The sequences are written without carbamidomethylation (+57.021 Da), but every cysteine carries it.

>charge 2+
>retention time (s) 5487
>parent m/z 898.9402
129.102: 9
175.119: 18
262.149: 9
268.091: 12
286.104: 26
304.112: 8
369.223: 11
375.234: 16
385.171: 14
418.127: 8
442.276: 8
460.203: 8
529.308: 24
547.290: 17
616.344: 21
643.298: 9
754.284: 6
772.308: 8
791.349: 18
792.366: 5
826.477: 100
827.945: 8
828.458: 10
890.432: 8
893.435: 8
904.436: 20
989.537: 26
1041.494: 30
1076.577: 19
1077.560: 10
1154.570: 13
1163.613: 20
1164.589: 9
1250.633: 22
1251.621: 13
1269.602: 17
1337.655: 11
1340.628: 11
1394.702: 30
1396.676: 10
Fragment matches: 175.119: y1, 262.149: y2, 286.104: b3-H2O, 304.112: b3, 385.171: b4-H2O, 460.203: b5, 529.308: y5, 616.344: y6, 826.477: y8, 890.432: prec-NH3(2+), 989.537: y9, 1076.577: y10, 1163.613: y11, 1250.633: y12, 1337.655: y13, 1394.702: y14
Peptide matches: {"[Acetyl]-SSSVGSSSSYPISPAVSR": "99%"}
Modified residues: acetylation on the N-terminus
Elemental formula: C75H121N21O30
Monoisotopic mass: 1795.8588 Da
Mass error: +3.9 ppm
Share of listed intensity explained: 56%
From protein: Plectin (PLEC, Q15149)
Protein's organism: Homo sapiens
Precursor neutral mass: 1795.866 Da

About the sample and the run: The biological material was derived from Homo sapiens. Recorded for this sample: strain: OVISE; material: cultured cells; genotype: ARID1A mutant with tet-inducible wild-type ARID1A; treatment: doxycycline (ARID1A induction); dose: 1 µg/ml; time: 96 h; medium: RPMI 1640 with 10% fetal calf serum. For digestion, trypsin was used. Fragmentation | HCD.